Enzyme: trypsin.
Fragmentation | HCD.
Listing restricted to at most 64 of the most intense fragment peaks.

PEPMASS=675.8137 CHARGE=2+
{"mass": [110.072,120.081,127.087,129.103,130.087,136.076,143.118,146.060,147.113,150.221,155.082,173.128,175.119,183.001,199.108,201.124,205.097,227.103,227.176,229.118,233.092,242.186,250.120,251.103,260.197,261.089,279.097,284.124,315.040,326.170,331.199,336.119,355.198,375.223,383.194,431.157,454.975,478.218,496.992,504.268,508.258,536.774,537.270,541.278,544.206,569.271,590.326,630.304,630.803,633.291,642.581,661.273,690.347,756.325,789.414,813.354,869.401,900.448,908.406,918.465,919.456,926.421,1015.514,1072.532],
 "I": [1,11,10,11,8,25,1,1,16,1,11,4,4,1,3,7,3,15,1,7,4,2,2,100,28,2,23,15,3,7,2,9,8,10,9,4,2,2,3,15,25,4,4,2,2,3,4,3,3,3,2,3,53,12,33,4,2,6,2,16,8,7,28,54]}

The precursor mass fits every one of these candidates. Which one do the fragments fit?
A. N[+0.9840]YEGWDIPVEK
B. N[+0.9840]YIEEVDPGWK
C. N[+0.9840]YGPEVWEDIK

C

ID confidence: 0.99
Explained peaks: {"147.11": "y1", "260.20": "y2", "375.22": "y3", "504.27": "y4", "690.35": "y5", "789.41": "y6", "918.47": "y7", "1015.51": "y8", "508.26": "y8²⁺", "1072.53": "y9", "536.77": "y9²⁺", "279.10": "b2", "336.12": "b3", "661.27": "b6", "129.10": "y1-H2O", "130.09": "y1-NH3", "242.19": "y2-H2O", "900.45": "y7-H2O", "261.09": "b2-H2O", "544.21": "b5-H2O", "251.10": "a2", "633.29": "a6", "127.09": "int. GP-CO", "155.08": "int. GP", "199.11": "int. PE-CO", "201.12": "int. EV-CO", "227.10": "int. PE", "229.12": "int. EV", "284.12": "int. GPE", "326.17": "int. PEV", "383.19": "int. GPEV", "431.16": "int. WED", "756.33": "int. PEVWED", "136.08": "imm(Y)"}